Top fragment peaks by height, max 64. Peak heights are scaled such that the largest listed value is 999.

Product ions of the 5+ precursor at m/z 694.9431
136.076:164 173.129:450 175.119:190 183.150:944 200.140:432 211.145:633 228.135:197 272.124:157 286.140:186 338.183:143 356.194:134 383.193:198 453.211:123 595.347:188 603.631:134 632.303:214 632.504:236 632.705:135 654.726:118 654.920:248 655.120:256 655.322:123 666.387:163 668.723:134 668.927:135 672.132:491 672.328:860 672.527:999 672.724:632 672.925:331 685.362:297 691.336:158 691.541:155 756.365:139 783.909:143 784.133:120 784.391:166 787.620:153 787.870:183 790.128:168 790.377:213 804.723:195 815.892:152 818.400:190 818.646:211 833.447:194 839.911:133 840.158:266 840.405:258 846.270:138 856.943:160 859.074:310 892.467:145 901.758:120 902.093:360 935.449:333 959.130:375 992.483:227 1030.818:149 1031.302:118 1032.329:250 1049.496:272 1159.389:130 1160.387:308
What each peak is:
* 603.63 = y15³⁺
* 902.09 = y22³⁺
* 992.48 = y25³⁺ +VAT
* 1030.82 = y26³⁺ +D
* 672.33 = y29⁵⁺ +PIG
* 211.15 = b2 +LP
* 595.35 = b6
* 666.39 = b7 +A
* 183.15 = a2
* 691.34 = precursor-H2O⁵⁺
* 691.54 = precursor-NH3⁵⁺
* 272.12 = int(GDV)
* 286.14 = int(IGD)
* 383.19 = int(PIGD)
* 136.08 = Y immonium
* 672.53 = y29⁵⁺ M+1
* 672.72 = y29⁵⁺ M+2
* 672.93 = y29⁵⁺ M+3
Sequence: LPIGDVATQYFADRDMFC[Carbamidomethyl]AGRVPEEDLKRT
Certainty: 60%

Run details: The sample derives from Homo sapiens. Fragmentation type: HCD.